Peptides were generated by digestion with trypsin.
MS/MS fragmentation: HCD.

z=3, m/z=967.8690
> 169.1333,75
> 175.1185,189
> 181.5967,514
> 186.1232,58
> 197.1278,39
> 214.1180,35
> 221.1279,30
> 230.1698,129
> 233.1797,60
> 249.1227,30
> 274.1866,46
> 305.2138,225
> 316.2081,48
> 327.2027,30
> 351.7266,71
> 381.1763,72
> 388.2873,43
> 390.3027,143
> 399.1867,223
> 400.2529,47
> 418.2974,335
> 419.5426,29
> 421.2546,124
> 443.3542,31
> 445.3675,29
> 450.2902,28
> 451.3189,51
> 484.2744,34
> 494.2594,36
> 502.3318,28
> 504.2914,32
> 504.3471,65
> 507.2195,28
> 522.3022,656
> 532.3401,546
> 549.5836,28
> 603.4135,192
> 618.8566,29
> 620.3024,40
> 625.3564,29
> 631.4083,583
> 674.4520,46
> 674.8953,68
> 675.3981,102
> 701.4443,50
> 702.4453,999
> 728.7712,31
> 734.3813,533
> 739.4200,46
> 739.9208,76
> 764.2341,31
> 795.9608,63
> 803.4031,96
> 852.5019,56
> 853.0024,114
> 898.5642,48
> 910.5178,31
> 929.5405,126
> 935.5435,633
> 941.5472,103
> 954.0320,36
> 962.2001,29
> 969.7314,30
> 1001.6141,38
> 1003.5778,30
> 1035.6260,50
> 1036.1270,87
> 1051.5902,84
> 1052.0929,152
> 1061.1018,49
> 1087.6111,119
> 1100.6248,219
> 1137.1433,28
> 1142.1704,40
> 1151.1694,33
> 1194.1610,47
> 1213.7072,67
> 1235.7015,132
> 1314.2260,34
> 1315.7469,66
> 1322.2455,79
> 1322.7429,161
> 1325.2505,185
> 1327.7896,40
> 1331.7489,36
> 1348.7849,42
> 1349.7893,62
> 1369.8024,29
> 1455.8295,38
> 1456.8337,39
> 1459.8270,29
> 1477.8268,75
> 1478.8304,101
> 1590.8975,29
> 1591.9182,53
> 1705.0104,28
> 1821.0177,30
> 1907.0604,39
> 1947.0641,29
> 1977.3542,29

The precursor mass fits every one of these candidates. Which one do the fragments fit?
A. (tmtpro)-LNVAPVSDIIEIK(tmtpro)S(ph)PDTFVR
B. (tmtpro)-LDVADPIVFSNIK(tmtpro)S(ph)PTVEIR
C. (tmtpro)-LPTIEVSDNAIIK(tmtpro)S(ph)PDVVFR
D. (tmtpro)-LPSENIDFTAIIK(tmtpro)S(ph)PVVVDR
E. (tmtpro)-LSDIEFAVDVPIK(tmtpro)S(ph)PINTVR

A

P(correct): 99%
Marked peaks: b4 at 702.4453, y4 at 522.3022, b3 at 631.4083, b2 at 532.3401, y6 at 734.3813, b1 at 418.2974, whole tag at 305.2138, int PVSD at 399.1867, b8 at 1100.6248, a3 at 603.4135, y1 at 175.1185, y16-H3PO4^2 isotope at 1052.0929, a1 at 390.3027, y8-H3PO4 at 1235.7015, y3 at 421.2546, y12-H3PO4^2 isotope at 853.0024, y9-H3PO4^2 isotope at 675.3981, y10-H3PO4 isotope at 1478.8304, y7-H3PO4 at 803.4031, b14-H3PO4^2 isotope at 1036.1270, y16-H3PO4^2 at 1051.5902, y10-H3PO4^2 isotope at 739.9208, int PV-CO at 169.1333, y10-H3PO4 at 1477.8268, y9-H3PO4^2 at 674.8953, b9 at 1213.7072, a2 at 504.3471, y11-H3PO4^2 at 795.9608, y9-H3PO4 isotope at 1349.7893, int NV-CO at 186.1232, y12-H3PO4^2 at 852.5019, b14-H3PO4^2 at 1035.6260, b6 at 898.5642, y10-H3PO4^2 at 739.4200, y2 at 274.1866, a4 at 674.4520, y9-H3PO4 at 1348.7849, y5-NH3 at 620.3024, int PV at 197.1278, b11 isotope at 1456.8337, b11 at 1455.8295, int NV at 214.1180, y4-H2O at 504.2914, int TF-CO at 221.1279, int TF at 249.1227, precursor-NH3^3 at 962.2001, int PVSDII at 625.3564